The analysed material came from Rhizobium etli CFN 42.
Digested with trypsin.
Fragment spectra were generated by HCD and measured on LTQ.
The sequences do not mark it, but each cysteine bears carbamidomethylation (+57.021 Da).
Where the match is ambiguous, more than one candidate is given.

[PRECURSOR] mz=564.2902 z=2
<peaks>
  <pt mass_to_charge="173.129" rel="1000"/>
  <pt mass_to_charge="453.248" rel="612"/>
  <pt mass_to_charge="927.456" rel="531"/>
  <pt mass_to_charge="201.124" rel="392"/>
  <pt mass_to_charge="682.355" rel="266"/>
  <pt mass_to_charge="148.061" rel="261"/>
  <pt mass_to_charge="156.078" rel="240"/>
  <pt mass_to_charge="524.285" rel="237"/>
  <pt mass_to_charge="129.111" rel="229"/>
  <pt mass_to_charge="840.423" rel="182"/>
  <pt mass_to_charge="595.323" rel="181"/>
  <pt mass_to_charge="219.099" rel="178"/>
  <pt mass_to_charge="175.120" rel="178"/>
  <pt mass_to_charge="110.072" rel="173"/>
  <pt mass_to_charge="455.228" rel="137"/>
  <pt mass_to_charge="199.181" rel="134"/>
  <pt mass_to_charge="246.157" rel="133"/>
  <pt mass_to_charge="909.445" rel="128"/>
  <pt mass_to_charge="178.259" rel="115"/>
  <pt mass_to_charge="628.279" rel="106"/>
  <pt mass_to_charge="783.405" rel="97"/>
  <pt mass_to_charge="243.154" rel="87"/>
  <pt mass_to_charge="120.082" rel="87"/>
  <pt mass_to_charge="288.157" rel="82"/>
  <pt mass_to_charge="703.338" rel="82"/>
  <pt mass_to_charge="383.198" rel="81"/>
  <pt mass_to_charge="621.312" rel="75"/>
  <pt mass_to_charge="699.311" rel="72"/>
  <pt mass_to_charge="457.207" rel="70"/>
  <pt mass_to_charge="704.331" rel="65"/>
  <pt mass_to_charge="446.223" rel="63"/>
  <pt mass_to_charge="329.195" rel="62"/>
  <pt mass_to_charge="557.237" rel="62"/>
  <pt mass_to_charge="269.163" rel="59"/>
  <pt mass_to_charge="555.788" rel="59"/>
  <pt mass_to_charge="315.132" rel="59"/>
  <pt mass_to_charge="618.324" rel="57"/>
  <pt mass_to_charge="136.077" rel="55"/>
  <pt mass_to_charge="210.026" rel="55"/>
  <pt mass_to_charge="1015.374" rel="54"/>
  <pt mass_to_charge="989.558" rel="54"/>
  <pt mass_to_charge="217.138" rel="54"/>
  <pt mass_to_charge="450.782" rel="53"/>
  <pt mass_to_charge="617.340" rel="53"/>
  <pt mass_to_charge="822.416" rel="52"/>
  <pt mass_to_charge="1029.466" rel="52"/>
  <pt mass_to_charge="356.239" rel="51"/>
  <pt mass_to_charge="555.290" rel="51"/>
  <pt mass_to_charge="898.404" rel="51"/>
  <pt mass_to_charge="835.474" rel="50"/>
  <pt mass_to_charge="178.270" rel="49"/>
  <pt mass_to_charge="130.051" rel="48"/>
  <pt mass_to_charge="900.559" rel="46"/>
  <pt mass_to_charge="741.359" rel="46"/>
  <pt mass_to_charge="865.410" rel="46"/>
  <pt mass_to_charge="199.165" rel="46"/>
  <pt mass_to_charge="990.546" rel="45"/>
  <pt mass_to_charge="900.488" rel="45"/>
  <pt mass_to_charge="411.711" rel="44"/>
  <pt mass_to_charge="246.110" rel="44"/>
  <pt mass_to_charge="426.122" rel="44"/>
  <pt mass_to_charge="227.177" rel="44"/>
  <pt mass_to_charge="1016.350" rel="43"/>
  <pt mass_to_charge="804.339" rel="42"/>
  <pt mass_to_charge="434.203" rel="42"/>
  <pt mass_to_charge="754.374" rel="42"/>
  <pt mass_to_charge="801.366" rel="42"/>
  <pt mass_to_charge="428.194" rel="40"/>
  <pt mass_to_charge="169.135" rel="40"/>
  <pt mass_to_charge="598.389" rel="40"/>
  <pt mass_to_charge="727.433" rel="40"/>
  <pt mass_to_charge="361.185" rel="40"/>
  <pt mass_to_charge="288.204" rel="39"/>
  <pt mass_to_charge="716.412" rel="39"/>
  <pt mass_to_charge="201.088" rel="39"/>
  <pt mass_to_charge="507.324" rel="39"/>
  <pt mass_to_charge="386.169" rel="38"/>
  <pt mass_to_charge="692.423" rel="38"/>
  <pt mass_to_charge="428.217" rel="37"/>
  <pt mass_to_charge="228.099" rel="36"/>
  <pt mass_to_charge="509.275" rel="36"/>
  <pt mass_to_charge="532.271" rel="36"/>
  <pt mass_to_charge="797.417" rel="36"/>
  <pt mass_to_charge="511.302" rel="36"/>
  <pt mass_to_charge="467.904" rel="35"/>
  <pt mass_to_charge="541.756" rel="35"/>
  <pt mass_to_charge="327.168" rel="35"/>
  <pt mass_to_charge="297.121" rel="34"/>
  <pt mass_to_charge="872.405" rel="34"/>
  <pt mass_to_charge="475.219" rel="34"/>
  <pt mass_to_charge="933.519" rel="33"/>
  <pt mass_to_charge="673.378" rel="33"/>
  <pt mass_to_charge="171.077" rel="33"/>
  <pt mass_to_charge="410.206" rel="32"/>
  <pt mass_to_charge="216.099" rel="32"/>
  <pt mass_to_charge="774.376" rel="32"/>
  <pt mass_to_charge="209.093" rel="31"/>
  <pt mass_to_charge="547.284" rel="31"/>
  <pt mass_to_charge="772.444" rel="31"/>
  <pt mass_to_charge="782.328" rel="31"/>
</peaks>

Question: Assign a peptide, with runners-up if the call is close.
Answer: SLSGTSAAPSLH [secure]

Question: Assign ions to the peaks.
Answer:
y1 156.078
y2 269.163
y4 453.248
y5 524.285
y6 595.323
y7 682.355
y8 783.405
y9 840.423
y10 927.456
b2 201.124
b3 288.157
b5 446.223
y8-H2O^2+ 383.198
y9-H2O 822.416
y9-H2O^2+ 411.711
y10-H2O 909.445
y10-H2O^2+ 455.228
b4-H2O 327.168
b5-H2O 428.217
b9-H2O 754.374
a2 173.129
precursor-H2O^2+ 555.290
internal-SGT-H2O 228.099
internal-SGT 246.110
imm(H) 110.072
precursor-H2O^2+ M+1 555.788

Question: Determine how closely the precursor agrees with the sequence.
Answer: Calc. m/z 564.2882, error +3.5 ppm.

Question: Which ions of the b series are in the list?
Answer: b2, b3 and b5.